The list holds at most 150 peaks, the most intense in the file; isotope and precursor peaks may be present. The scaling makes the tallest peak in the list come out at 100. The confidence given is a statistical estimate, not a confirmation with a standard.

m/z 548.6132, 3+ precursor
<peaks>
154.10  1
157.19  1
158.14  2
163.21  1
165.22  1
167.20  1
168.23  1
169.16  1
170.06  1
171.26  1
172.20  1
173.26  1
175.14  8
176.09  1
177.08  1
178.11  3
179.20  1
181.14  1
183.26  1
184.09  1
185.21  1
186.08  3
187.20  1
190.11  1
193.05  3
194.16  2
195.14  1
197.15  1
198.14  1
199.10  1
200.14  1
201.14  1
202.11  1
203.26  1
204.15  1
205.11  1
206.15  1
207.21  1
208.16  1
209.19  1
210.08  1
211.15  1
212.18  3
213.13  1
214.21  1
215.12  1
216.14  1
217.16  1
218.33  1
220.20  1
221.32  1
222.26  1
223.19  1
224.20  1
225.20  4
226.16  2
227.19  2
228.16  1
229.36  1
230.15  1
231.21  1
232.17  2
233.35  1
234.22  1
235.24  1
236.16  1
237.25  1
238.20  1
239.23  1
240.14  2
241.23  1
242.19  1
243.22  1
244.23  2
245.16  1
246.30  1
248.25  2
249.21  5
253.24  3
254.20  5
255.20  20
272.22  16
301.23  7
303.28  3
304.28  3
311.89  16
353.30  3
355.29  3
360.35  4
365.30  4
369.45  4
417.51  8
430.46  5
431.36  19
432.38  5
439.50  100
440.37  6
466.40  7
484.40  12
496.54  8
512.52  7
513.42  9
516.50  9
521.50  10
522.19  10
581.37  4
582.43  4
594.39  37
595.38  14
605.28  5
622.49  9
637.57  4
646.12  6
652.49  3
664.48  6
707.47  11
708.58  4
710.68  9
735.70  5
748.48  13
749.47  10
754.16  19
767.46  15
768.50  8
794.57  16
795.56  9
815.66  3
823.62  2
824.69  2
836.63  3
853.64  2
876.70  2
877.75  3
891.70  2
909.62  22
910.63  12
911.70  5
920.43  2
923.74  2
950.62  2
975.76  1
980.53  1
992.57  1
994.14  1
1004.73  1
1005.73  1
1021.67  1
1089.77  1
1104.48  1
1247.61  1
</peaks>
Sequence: HSEQVAN(+0.98)GPTPPPRR
Estimated probability: 0.95
Modified residues: deamidation on N7 | Elemental formula: C69H110N24O23 | Precursor mass error: +0.1 ppm | Organism: Homo sapiens | Precursor neutral mass: 1642.818 Da | Order taken from the database: Q4-V5, G8-T10, P11-R14
Fragment assignments: y1 175.14; b2 225.20; y5++ 311.89; y8++ 439.50; b5 581.37; y5 622.49; y12++ 646.12; b6 652.49; y13++ 710.68; b14++ 735.70; y14++ 754.16; b7 767.46; b7 isotope 768.50; y8 877.75

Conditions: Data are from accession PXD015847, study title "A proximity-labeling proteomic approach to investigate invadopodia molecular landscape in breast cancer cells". This sample is of Homo sapiens origin. Experimental condition: strain: MDA-MB-231; material: cells; extract: avidin pulldown of biotinylated proteins. The sample was digested using trypsin. Mass spectrometer used: LTQ Orbitrap Velos. Fragment tolerance: 0.5 m/z.